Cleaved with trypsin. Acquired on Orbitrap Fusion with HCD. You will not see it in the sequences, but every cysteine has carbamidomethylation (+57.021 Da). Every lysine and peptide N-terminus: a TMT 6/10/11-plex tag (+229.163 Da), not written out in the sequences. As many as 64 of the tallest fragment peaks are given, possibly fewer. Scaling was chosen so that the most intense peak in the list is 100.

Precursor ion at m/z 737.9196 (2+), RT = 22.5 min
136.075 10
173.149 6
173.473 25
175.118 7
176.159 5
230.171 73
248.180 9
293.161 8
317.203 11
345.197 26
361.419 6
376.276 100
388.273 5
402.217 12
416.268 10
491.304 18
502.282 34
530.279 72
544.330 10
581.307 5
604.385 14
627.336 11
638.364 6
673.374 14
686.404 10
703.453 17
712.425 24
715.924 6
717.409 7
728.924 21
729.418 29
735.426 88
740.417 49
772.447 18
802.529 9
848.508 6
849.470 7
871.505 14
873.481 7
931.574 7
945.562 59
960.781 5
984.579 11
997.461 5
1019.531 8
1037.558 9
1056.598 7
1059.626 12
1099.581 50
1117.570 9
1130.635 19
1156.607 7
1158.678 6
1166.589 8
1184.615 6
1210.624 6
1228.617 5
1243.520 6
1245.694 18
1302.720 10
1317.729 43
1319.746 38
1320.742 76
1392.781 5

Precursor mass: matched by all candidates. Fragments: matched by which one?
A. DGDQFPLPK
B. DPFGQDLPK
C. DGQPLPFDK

Answer C: DGQPLPFDK. The matched b and y ions number 5 for A, 4 for B and 13 for C.

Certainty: 99%
Assigned peaks: y1+ 376.276, y4+ 735.426, intact tag 230.171, b3+ 530.279, y6+ 945.562, b8+ 1099.581, b5+ 740.417, a3+ 502.282, precursor-NH3++ 729.418, b1+ 345.197, a5+ 712.425, precursor-H2O++ 728.924, y8+ 1130.635, y2+ 491.304, b2+ 402.217, a1+ 317.203, b4+ 627.336, y4-H2O+ 717.409, y7-NH3+ 1056.598, y5+ 848.508, y3+ 638.364